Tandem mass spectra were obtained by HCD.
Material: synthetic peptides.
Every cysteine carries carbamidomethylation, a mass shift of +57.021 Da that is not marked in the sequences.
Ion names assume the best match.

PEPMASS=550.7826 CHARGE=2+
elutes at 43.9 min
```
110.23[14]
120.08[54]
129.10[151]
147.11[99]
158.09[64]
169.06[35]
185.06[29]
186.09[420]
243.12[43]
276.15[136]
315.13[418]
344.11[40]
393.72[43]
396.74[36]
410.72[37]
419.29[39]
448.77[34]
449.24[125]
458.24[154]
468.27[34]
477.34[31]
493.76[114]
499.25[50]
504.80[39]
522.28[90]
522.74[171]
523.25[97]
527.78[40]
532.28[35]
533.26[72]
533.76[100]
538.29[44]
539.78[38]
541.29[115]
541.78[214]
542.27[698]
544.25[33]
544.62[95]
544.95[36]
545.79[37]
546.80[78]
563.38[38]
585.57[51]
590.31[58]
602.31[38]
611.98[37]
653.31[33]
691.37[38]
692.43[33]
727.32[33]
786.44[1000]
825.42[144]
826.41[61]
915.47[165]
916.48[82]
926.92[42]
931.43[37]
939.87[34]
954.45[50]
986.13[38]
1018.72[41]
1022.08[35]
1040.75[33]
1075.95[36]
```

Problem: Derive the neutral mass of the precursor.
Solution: 1099.551 Da, from (m/z − 1.00728) × 2.

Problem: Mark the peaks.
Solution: y1 at 147.11 | y2 at 276.15 | y5 at 590.31 | y7 at 786.44 | y7 2+ at 393.72 | y8 2+ at 458.24 | y9 2+ at 493.76 | b2 at 186.09 | b3 at 315.13 | b9 at 954.45 | y1-H2O at 129.10 | y8-H2O 2+ at 449.24 | b2-NH3 at 169.06 | a2 at 158.09 | parent-H2O 2+ at 541.78 | parent-NH3 2+ at 542.27

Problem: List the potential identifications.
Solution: NAEPVGKEEK [very high]

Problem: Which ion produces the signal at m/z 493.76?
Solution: m/z 493.76 represents y9 2+, namely the last 9 residues (AEPVGKEEK), charge 2+.